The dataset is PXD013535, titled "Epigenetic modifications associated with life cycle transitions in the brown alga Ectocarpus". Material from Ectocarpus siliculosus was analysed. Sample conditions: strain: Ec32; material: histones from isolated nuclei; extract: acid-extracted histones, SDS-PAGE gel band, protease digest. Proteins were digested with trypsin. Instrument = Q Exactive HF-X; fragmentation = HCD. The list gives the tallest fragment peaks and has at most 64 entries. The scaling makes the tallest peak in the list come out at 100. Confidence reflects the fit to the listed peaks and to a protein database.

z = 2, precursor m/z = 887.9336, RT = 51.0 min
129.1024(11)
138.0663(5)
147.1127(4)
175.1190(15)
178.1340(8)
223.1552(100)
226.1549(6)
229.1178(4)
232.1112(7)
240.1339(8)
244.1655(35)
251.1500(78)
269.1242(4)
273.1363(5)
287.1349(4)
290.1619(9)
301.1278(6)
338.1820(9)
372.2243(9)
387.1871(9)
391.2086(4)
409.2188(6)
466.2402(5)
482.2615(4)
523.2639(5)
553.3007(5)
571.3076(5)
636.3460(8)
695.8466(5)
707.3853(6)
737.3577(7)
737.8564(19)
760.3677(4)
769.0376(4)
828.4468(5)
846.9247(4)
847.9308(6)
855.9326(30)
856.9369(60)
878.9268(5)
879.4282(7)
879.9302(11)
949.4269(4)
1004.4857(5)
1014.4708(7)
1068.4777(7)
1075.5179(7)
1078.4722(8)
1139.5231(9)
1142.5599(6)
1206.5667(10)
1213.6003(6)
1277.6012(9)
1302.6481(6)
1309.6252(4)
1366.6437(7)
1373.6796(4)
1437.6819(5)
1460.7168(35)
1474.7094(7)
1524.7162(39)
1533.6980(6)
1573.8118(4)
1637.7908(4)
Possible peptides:
#1 HISAGGLATC(cam)GILM(ox)SDR	confident, 99%
Mods: carbamidomethylation on C10 and oxidation on M14 | Matched intensity: 57% | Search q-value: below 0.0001 | Protein match: non-specific serine/threonine protein kinase (Esi_0060_0082, D8LQT3) | Neutral mass: 1773.853 Da
Interpreted peaks:
175.1190 → y1 +R
1068.4777 → y9
1139.5231 → y10 +A
1309.6252 → y12 +GL
1366.6437 → y13 +G
1437.6819 → y14 +A
1524.7162 → y15 +S
1637.7908 → y16 +I
251.1500 → b2 +HI
338.1820 → b3 +S
409.2188 → b4 +A
466.2402 → b5 +G
523.2639 → b6 +G
636.3460 → b7 +L
707.3853 → b8 +A
949.4269 → y8-H2O
1004.4857 → y9-CH4SO
1075.5179 → y10-CH4SO
1302.6481 → y13-CH4SO
1373.6796 → y14-CH4SO
1460.7168 → y15-CH4SO
391.2086 → b4-H2O
223.1552 → a2
855.9326 → precursor-CH4SO 2+
878.9268 → precursor-H2O 2+
879.4282 → precursor-H2O 2+ 13C
879.9302 → precursor-H2O 2+ 13C2